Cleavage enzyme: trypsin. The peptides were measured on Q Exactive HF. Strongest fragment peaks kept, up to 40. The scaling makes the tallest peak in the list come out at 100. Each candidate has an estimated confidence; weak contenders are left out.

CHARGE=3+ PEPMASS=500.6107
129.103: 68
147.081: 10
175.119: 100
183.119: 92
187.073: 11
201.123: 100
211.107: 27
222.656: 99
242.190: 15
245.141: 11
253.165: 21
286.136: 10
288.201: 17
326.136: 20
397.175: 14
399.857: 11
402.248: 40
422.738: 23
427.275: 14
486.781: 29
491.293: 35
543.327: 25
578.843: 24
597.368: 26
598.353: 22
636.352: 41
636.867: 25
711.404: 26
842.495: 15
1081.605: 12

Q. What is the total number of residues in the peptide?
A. It has 13 residues.

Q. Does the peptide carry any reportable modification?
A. No modifications to list.

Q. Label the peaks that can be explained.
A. y1 +R 175.119, y3++ +LR 222.656, y7++ 422.738, y8++ +K 486.781, y9++ +I 543.327, y10++ +A 578.843, y11++ +D 636.352, y3-NH3 427.275, y5-H2O 598.353, b2-H2O 211.107, b3-H2O 326.136, b4-H2O 397.175, a2 201.123, int(DA) 187.073

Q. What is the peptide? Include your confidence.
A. EVDAIKVEGDLRR
Certainty: 0.99
Other possibilities: none

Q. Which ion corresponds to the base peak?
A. The signal at m/z 175.119 corresponds to y1, namely the last residue (R), charge 1+.

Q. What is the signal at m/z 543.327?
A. m/z 543.327 is identified as y9++, representing the last 9 residues (IKVEGDLRR), charge 2+.

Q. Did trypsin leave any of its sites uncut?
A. 2, located after K6 and R12.